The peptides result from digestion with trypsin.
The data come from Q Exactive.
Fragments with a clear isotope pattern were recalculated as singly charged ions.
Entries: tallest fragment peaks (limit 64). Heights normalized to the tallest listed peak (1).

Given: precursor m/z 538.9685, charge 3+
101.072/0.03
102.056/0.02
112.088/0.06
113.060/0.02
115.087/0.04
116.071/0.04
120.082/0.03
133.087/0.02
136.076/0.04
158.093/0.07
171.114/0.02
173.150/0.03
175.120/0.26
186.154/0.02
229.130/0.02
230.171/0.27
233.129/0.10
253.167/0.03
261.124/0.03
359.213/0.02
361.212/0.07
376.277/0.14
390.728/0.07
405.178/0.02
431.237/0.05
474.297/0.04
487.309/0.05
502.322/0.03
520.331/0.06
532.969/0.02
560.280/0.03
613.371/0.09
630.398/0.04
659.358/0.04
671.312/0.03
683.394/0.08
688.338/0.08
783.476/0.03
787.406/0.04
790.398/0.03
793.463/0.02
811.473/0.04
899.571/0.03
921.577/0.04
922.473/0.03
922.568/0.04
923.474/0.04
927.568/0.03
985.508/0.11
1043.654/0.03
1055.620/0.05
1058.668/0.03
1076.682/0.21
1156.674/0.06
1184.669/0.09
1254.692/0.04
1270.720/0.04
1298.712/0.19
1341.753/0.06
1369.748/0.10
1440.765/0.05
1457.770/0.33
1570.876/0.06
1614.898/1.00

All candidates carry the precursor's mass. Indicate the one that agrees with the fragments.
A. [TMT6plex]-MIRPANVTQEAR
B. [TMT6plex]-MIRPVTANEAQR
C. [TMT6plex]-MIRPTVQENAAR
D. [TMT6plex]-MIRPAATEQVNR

Candidate C.

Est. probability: 99%
Ions assigned: [(101.072, "Q immonium"), (102.056, "E immonium"), (112.088, "R-NH3 immonium"), (158.093, "y1-NH3"), (175.120, "y1"), (229.130, "y2-NH3"), (230.171, "whole tag"), (361.212, "b1"), (431.237, "y4"), (474.297, "b2"), (532.969, "parent-H2O(3+)"), (560.280, "y5"), (613.371, "b3-NH3"), (630.398, "b3"), (671.312, "y6-NH3"), (688.338, "y6"), (787.406, "y7"), (811.473, "b5-NH3"), (899.571, "a6"), (927.568, "b6"), (985.508, "y9"), (1055.620, "b7"), (1156.674, "a8"), (1184.669, "b8"), (1254.692, "y11"), (1270.720, "a9"), (1298.712, "b9"), (1341.753, "a10"), (1369.748, "b10"), (1614.898, "parent")]